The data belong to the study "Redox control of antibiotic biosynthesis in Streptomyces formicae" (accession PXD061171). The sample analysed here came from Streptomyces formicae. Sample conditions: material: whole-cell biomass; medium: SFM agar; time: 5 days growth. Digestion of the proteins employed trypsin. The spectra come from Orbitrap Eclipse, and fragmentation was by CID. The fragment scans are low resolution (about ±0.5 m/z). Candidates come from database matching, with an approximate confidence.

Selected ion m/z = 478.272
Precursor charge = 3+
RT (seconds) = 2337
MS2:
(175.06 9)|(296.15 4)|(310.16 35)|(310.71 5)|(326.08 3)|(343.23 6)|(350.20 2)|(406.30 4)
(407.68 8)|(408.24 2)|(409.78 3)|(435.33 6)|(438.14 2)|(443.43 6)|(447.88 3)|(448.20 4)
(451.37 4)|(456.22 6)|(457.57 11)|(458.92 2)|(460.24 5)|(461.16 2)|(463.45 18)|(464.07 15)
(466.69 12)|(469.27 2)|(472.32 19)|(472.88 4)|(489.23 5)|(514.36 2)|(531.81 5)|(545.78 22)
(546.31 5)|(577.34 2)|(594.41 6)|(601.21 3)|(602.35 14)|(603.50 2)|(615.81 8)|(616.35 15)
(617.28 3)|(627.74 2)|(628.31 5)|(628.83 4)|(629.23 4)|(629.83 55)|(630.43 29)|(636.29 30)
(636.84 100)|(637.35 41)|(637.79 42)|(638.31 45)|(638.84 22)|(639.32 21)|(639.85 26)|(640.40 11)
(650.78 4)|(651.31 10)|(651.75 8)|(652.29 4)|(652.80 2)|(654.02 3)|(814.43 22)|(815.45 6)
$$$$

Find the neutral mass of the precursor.
1431.794 Da, i.e. (m/z − 1.00728) × 3.

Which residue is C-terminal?
Arginine (R).

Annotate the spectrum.
629.83 b9++, 310.16 b3++, 814.43 y7, 545.78 b7++, 472.32 precursor-H2O+++, 463.45 b2, 616.35 y5, 602.35 b3-NH3, 175.06 y1, 407.68 y7++, 815.45 y7 isotope, 343.23 y3, 435.33 a2, 456.22 y4, 594.41 b8++, 489.23 b6++, 406.30 b1, 617.28 y5 isotope, 603.50 b3-NH3 isotope, 514.36 y9++

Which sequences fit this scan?
(tmtpro)-TGRPTC(cam)LPAR, probability 99%

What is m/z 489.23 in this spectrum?
The peak at m/z 489.23 is b6++: the first 6 residues (TGRPTC), charge 2+.

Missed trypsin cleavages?
None.